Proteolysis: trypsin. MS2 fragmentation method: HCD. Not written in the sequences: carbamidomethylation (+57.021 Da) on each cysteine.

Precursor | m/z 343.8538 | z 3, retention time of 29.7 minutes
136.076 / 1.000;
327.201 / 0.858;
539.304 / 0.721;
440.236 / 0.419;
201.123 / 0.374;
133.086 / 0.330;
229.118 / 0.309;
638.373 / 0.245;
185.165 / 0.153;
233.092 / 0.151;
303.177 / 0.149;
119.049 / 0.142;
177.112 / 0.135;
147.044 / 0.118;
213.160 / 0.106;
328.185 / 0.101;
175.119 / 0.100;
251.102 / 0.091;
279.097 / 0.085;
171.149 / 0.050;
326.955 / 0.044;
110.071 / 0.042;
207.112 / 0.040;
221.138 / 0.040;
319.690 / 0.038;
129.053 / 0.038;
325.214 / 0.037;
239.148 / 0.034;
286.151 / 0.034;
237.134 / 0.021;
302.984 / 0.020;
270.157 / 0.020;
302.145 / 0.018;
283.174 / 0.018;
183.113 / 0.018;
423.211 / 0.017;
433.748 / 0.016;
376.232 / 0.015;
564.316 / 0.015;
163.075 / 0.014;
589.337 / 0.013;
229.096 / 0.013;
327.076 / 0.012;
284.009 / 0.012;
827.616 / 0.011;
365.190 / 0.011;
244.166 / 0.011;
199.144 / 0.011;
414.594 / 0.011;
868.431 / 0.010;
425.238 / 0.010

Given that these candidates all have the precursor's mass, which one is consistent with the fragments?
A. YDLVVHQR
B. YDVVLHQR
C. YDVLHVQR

YDLVVHQR, candidate A.

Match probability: 99%
Explained peaks: immonium H = 110.071 | immonium Y = 136.076 | int(VV-CO) = 171.149 | y1 = 175.119 | int(LV-CO) = 185.165 | int(VV) = 199.144 | int(DL-CO) = 201.123 | int(LV) = 213.160 | int(DL) = 229.118 | int(VH) = 237.134 | a2 = 251.102 | y4++ = 270.157 | b2 = 279.097 | y2-NH3 = 286.151 | y2 = 303.177 | y5++ = 319.690 | int(DLV) = 328.185 | int(VHQ) = 365.190 | y6++ = 376.232 | y3-NH3 = 423.211 | y7++ = 433.748 | y3 = 440.236 | y4 = 539.304 | y5 = 638.373